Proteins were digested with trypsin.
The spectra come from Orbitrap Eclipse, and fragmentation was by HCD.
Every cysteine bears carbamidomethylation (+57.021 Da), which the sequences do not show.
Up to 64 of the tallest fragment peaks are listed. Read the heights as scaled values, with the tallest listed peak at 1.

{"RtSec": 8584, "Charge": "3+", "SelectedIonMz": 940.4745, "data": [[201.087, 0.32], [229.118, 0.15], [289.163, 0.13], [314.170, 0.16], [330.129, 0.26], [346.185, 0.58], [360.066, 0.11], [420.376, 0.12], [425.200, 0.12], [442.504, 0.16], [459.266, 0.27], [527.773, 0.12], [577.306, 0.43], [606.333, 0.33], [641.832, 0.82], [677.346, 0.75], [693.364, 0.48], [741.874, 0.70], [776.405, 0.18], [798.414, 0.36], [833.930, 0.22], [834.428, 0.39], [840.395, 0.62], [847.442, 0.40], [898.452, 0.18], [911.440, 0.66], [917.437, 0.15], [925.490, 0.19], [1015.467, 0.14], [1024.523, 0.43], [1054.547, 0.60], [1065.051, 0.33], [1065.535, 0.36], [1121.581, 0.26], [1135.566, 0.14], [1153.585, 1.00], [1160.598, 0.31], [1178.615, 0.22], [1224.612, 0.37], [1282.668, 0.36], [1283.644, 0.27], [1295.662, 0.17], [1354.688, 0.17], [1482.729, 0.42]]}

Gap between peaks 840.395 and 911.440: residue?
Peak-to-peak difference 71.045; matches alanine (A), residue mass 71.037.

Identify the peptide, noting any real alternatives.
IPGTVLSQEEVEAELAELAM(+15.99)SFLGNR, strong; alternatively PIGTVLSQEEVEAELAELAM(+15.99)SFLGNR, very weak
Two adjacent residues could be the other way round.

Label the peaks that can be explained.
1153.585 (y10), 911.440 (y8), 840.395 (y7), 1054.547 (b10), 346.185 (y3), 693.364 (y6), 1024.523 (y9), 1482.729 (b14), 847.442 (y8-64), 1224.612 (y11), 1282.668 (b12), 606.333 (y5), 201.087 (internal EA), 1160.598 (y11-64), 459.266 (y4), 330.129 (internal EAE), 925.490 (b9), 776.405 (y7-64), 314.170 (internal AEL), 229.118 (internal EV), 1135.566 (y10-18), 289.163 (y2)

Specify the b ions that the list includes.
b9, b10, b12 and b14.

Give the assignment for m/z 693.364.
The ion at m/z 693.364 is y6, corresponding to the last 6 residues (SFLGNR), charge 1+.

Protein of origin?
Protein phosphatase 1F (Ppm1f, G3HFY1), residues 43 to 68; the same sequence is also encoded elsewhere (other genes: 1).